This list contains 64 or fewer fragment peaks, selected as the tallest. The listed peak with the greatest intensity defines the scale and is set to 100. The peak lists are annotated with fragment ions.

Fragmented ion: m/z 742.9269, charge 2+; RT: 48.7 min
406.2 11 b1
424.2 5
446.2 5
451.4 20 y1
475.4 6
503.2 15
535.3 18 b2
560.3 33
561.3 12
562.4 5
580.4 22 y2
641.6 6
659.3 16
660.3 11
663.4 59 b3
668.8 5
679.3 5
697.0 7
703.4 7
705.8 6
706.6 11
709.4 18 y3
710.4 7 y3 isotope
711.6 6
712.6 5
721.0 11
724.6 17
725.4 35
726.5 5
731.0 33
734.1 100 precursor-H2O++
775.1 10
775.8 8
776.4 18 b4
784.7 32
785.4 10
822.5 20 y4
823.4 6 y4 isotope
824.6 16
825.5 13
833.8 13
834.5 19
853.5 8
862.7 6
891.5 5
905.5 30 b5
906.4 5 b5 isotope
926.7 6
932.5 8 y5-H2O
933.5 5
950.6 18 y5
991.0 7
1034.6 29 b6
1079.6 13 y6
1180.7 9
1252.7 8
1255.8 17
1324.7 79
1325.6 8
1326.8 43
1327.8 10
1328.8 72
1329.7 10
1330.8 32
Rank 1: [TMTpro]-TEQLEEK[TMTpro]
Confidence: firm
Modified residues: a TMTpro tag on the N-terminus and a TMTpro tag on K7 | Calculated mass: 1483.8379 Da | Matched intensity: 36% | Bonds covered: 6 of 6 | Observed mass: 1483.839 Da

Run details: Sampled organism(s): Drosophila melanogaster. Recorded for this sample: material: larval brain; extract: streptavidin pull-down of biotinylated proteins. The proteins were cleaved with trypsin. Spectra from Orbitrap Fusion Lumos, fragmentation method CID. Fragment masses are of low resolution, good to about 0.5 m/z.